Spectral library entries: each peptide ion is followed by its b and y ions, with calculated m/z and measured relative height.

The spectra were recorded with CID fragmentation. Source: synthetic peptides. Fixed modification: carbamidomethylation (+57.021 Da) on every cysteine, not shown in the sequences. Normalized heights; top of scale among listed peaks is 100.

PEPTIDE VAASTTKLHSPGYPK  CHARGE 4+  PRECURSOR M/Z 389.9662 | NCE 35
147.1128 1 y1
171.1128 10 b2
204.1181 1 y3++
242.1499 1 b3
244.1656 1 y2
262.4695 1 y7+++
281.1552 9 y5++
300.1642 1 y8+++
303.8433 1 b9+++
324.6712 6 y6++
329.1819 1 b4
330.1898 1 b7++
332.8539 7 b10+++
342.8625 1 y9+++
365.2049 1 b11+++
376.5451 3 y10+++
393.2007 1 y7++
407.2289 1 y3
410.2277 1 y11+++
430.2296 1 b5
438.5665 1 b13+++
439.2383 5 y12+++
449.7427 3 y8++
455.2613 4 b9++
462.9174 94 y13+++
486.5964 100 y14+++
498.7773 4 b10++
513.7902 1 y9++
531.2773 1 b6
547.3036 1 b11++
561.3031 6 y5
564.3140 1 y10++
575.8144 1 b12++
614.8379 3 y11++
648.3351 1 y6
657.3461 1 b13++
658.3539 8 y12++
659.3723 2 b7
693.8724 1 y13++
772.4564 1 b8
785.3940 1 y7
898.4781 1 y8
909.5153 1 b9
996.5472 1 b10

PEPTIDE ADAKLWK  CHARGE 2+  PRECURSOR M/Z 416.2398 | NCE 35
147.1128 3 y1
187.0713 6 b2
258.1085 1 b3
287.6892 1 y4++
323.2078 100 y5++
333.1921 5 y2
343.1870 1 b6++
380.7213 15 y6++
386.2034 1 b4
446.2762 12 y3
499.2875 5 b5
574.3712 5 y4
645.4083 17 y5
685.3668 7 b6
760.4352 2 y6

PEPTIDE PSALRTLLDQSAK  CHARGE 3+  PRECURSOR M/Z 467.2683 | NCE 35
147.1128 5 y1
153.0946 1 y3++
185.0921 13 b2
217.1239 1 y4++
218.1499 3 y2
256.1292 3 b3
263.1608 5 b5++
274.6374 1 y5++
305.1819 3 y3
313.6847 4 b6++
331.1794 3 y6++
369.2133 1 b4
370.2267 12 b7++
426.7687 5 b8++
433.2405 36 y4
438.2453 3 y8++
484.2822 30 b9++
516.2958 7 y9++
525.3143 5 b5
548.2675 19 y5
548.3115 19 b10++
572.8379 28 y10++
591.8275 8 b11++
608.3564 100 y11++
626.3621 3 b6
627.3461 5 b12++
661.3515 20 y6
739.4461 6 b7
774.4356 2 y7
852.5302 4 b8
875.4833 2 y8
967.5571 2 b9
1031.5844 1 y9
1095.6157 1 b10
1144.6685 1 y10
1182.6477 1 b11

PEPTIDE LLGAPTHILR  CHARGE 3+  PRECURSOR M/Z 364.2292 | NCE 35
175.1190 1 y1
201.1472 1 y3++
227.1754 13 b2
269.6766 1 y4++
284.1969 1 b3
288.2030 1 y2
320.2005 1 y5++
345.7003 1 b7++
355.2340 1 b4
368.7269 4 y6++
401.2871 1 y3
402.2423 1 b8++
404.2454 1 y7++
432.7561 100 y8++
452.2867 1 b5
458.7844 1 b9++
489.2982 10 y9++
538.3460 1 y4
553.3344 1 b6
639.3937 1 y5
690.3933 1 b7
736.4464 1 y6

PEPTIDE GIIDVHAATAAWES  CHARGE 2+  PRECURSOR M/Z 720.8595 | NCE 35
235.0925 6 y2
284.1969 4 b3
389.2163 1 b8++
399.2238 2 b4
421.1718 23 y3
472.2170 1 y9++
475.2587 2 b10++
492.2089 13 y4
498.2922 3 b5
510.7773 4 b11++
563.2460 6 y5
579.2647 1 y11++
603.8170 22 b12++
635.3511 10 b6
635.8068 10 y12++
664.2937 41 y6
668.3383 83 b13++
692.3488 100 y13++
706.3882 9 b7
735.3308 1 y7
777.4254 17 b8
806.3679 2 y8
878.4730 14 b9
943.4268 3 y9
949.5101 43 b10
1020.5472 81 b11
1042.4952 4 y10
1157.5222 6 y11
1206.6266 38 b12
1270.6062 1 y12
1335.6692 1 b13

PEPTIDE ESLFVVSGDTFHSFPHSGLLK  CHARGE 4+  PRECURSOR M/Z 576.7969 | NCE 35
187.1441 1 y3++
217.0819 1 b2
251.1535 1 y7+++
259.1708 1 y5++
260.1969 1 y2
300.1764 1 y8+++
329.1870 1 y9+++
330.1660 1 b3
373.2809 1 y3
374.8733 1 y10+++
376.2267 2 y7++
423.8961 1 y11+++
430.3024 1 y4
457.5787 2 y12+++
477.2344 1 b4
493.2769 1 y9++
495.9210 2 y13+++
514.9282 33 y14+++
517.3344 1 y5
543.9388 100 y15+++
561.8063 4 y10++
576.9617 1 y16+++
609.9844 68 y17+++
625.6284 1 b17+++
635.3406 3 y11++
644.6356 1 b18+++
654.3933 1 y6
659.0073 12 y18+++
660.3170 1 b12++
675.3712 1 b6
682.3303 1 b19+++
685.8644 6 y12++
696.7020 6 y19+++
720.0250 1 b20+++
725.7126 1 y20+++
743.3779 3 y13++
751.4461 3 y7
771.8886 33 y14++
777.3672 1 b14++
815.4046 45 y15++
819.4247 1 b8
864.9388 4 y16++
894.4230 1 b16++
898.5145 1 y8
914.4730 1 y17++
934.4517 1 b9
966.4498 1 b18++
985.5466 1 y9
988.0073 1 y18++
1035.4993 1 b10
1044.5493 1 y19++
1088.0653 1 y20++
1122.6055 1 y10
1269.6738 1 y11
1370.7216 1 y12

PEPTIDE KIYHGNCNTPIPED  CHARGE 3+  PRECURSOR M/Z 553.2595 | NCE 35
203.1284 1 b3++
242.1863 1 b2
263.0874 1 y2
300.1686 1 b5++
360.1401 53 y3
405.2496 1 b3
437.2054 1 b7++
473.2242 1 y4
542.3085 1 b4
544.7507 4 b9++
570.2770 1 y5
593.2771 1 b10++
599.3300 1 b5
627.2644 1 y11++
649.8192 100 b11++
671.3246 1 y6
698.3455 5 b12++
708.7961 2 y12++
713.3729 1 b6
762.8668 15 b13++
765.3381 8 y13++
785.3676 1 y7
873.4036 1 b7
945.3982 1 y8
987.4465 1 b8
1059.4412 1 y9
1088.4941 1 b9
1116.4626 1 y10
1185.5470 1 b10

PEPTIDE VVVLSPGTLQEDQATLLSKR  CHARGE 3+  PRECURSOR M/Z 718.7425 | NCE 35
252.1686 1 y4++
298.2125 7 b3
303.2139 1 y2
359.2345 1 y6++
390.2459 1 y3
411.2966 5 b4
458.7823 1 y8++
498.3286 7 b5
503.3300 1 y4
580.8171 1 y10++
595.3813 1 b6
616.4141 1 y5
644.8464 1 y11++
701.3884 1 y12++
751.9123 1 y13++
753.4505 1 b8
780.4230 2 y14++
788.4988 1 y7
828.9494 100 y15++
866.5346 1 b9
872.4654 87 y16++
916.5574 1 y8
929.0074 56 y17++
978.5416 97 y18++
990.5543 1 b19++
994.5931 1 b10
1028.0758 1 y19++
1031.5844 1 y9
1123.6357 1 b11
1160.6270 1 y10
1238.6627 1 b12
1288.6855 1 y11

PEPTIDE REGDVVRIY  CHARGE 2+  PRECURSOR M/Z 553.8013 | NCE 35
182.0812 3 y1
279.1375 1 b5++
286.1510 4 b2
295.1652 3 y2
325.2052 1 y5++
328.6718 1 b6++
343.1725 2 b3
406.7223 89 b7++
411.2294 1 y7++
451.2664 4 y3
458.1994 100 b4
463.2643 16 b8++
550.3348 1 y4
557.2678 14 b5
649.4032 95 y5
656.3362 16 b6
764.4301 2 y6
812.4373 1 b7
821.4516 13 y7
925.5214 1 b8
950.4942 11 y8